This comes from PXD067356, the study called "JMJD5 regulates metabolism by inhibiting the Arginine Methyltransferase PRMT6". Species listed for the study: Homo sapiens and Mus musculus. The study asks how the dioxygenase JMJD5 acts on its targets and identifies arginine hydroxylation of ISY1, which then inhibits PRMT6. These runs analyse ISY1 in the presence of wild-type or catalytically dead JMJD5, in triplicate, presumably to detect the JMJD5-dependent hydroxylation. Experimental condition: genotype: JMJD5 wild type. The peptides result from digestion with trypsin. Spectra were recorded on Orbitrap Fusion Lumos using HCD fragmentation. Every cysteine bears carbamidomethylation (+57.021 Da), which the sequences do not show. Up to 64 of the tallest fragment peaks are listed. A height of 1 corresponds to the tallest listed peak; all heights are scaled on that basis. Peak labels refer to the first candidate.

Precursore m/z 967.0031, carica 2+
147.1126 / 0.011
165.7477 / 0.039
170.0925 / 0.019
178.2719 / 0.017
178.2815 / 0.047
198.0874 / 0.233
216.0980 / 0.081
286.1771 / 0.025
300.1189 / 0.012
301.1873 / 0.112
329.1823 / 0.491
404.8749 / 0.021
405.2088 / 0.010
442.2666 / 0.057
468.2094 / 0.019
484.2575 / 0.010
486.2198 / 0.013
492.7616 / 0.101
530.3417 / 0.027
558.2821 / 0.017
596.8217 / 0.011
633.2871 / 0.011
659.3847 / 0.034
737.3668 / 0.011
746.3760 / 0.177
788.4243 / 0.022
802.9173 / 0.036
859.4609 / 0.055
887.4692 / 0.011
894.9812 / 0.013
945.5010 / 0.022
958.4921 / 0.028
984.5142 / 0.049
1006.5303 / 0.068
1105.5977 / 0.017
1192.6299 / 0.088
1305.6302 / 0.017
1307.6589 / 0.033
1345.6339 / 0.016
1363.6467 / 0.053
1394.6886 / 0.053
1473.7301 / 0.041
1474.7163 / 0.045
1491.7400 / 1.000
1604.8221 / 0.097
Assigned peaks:
y1+ +K	147.1126
y4+ +RNL	530.3417
y5+ +E	659.3847
y6+ +E	788.4243
y7+ +A	859.4609
y8+ +F	1006.5303
y9+ +V	1105.5977
y10+ +S	1192.6299
y10++	596.8217
y11+ +D	1307.6589
y12+ +S	1394.6886
y13+ +P	1491.7400
y13++	746.3760
y14+ +L	1604.8221
y14++	802.9173
y16++ +AL	894.9812
b2+ +(carb)-TA	216.0980
b3+ +L	329.1823
b4+ +L	442.2666
y13-H2O+	1473.7301
y13-NH3+	1474.7163
y13-H2O++	737.3668
b2-H2O+	198.0874
a3+	301.1873
p-NH3++	958.4921
internal-PSD	300.1189
internal-PSDSV	486.2198
internal-PSDSVF	633.2871
Sequence: (carb)-TALLPSDSVFAEERNLK (probable, 90%)
Mods: carbamylation on the N-terminus | Molecular formula: C84H137N23O29 | Theoretical neutral mass: 1931.9953 Da | Precursor error: -1.9 ppm | Intensity explained: 85% | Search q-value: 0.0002 | From protein: Zinc finger protein 638 (ZNF638, Q14966) | Position in protein: 1221-1237 | Organism: Homo sapiens | Precursor neutral mass: 1931.992 Da | Order taken from the database: R14-L16